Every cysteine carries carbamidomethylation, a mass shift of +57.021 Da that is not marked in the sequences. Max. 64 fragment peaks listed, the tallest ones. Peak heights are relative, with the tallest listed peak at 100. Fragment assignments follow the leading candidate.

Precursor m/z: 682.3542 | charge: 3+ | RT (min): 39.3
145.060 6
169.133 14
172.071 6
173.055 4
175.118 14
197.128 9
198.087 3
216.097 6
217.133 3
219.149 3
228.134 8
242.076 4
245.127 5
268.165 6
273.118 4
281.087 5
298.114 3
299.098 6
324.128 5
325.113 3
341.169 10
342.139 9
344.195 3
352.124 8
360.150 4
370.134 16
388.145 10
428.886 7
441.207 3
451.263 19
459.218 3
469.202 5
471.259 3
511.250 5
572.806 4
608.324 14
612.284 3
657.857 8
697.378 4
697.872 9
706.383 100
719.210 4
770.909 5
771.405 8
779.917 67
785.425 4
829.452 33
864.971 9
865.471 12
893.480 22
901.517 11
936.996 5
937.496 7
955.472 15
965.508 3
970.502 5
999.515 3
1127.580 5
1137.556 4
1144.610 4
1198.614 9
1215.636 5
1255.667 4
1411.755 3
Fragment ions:
145.060 → a2
169.133 → int(PV-CO)
173.055 → b2
175.118 → y1
197.128 → int(PV)
198.087 → int(SGA-H2O)
216.097 → int(SGA)
217.133 → int(FP-CO)
228.134 → int(VQ)
242.076 → b3-H2O
245.127 → int(FP)
268.165 → int(PVA)
273.118 → int(GSGA)
299.098 → b4-H2O
344.195 → int(VFP)
360.150 → a5
370.134 → b5-H2O
388.145 → b5
451.263 → y7^2+
469.202 → b6-H2O
511.250 → int(PVAGAD)
572.806 → y10^2+
608.324 → y11^2+
657.857 → y12^2+
697.378 → y13-H2O^2+
697.872 → y13-NH3^2+
706.383 → y13^2+
770.909 → y14-H2O^2+
771.405 → y14-NH3^2+
779.917 → y14^2+
785.425 → y6-NH3
829.452 → y15^2+
864.971 → y16^2+
865.471 → y16^2+ iso1
893.480 → y17^2+
901.517 → y7
936.996 → y18^2+
937.496 → y18^2+ iso1
965.508 → y19^2+
999.515 → y8-NH3
1127.580 → y10-NH3
1144.610 → y10
1198.614 → y11-NH3
1215.636 → y11
1411.755 → y13
Suggested sequence: N[Deamidated]GSGAVFPVAGADVQTLRER
Conf.: near certain, 99%
Mods: deamidation on N1 | Calculated monoisotopic mass: 2044.0338 Da | Precursor error: +3.4 ppm | Intensity explained: 83% | Backbone bonds with an ion: 12 of 19 | Protein: Sulfhydryl oxidase 1 (QSOX1, O00391) | Precursor neutral mass: 2044.041 Da | Residues the ladder does not order: G11-D13, V14-E19

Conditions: Species of origin: Homo sapiens. The sample: strain: MDA-MB-231; material: conditioned medium (secretome); method: SILAC, Q Exactive. Protease used: trypsin. The experiment used HCD for fragmentation.